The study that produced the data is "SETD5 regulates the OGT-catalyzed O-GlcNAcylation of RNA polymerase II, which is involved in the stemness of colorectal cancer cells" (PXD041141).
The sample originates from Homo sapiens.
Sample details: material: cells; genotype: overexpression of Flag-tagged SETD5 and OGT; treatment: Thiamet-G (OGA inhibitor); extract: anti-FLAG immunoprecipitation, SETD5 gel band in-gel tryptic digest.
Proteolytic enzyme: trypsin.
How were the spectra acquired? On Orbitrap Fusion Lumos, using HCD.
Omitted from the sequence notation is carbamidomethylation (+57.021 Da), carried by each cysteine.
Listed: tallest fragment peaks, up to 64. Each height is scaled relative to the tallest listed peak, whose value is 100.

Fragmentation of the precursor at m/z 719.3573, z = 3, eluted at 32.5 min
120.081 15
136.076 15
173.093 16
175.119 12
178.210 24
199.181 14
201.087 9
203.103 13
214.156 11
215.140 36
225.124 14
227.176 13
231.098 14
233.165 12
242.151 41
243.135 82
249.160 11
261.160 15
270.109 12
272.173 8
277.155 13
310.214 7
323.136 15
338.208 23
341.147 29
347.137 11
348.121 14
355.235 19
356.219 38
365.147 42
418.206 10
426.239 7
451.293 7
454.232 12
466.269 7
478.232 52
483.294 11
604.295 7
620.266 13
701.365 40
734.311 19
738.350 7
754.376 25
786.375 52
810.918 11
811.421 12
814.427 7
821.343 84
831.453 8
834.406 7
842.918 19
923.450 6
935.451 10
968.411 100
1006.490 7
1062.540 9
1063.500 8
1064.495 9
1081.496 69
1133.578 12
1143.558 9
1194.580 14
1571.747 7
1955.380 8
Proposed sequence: EASALLPTTEHDDLLVEM[Oxidation]R (very likely, 90%)
Formula: C91H150N24O34S | Calculated monoisotopic mass: 2155.0467 Da | Matched intensity: 19% | Cleavages seen: 6 of 18 | Protein's organism: Homo sapiens | Measured neutral mass: 2155.050 Da | Stretches of unproven order: E1-A2, S3-L5, P7-E10, D12-M18
Identified fragments:
173.09,a2
175.12,y1
201.09,b2
270.11,b3-H2O
341.15,b4-H2O
454.23,b5-H2O
738.35,b14-H2O++
754.38,y13-CH4SO++
786.38,y13++
810.92,y14-CH4SO++
811.42,y14-CH4SO++ isotope
834.41,y14-NH3++
842.92,y14++
1006.49,y8
1143.56,y9
1571.75,y13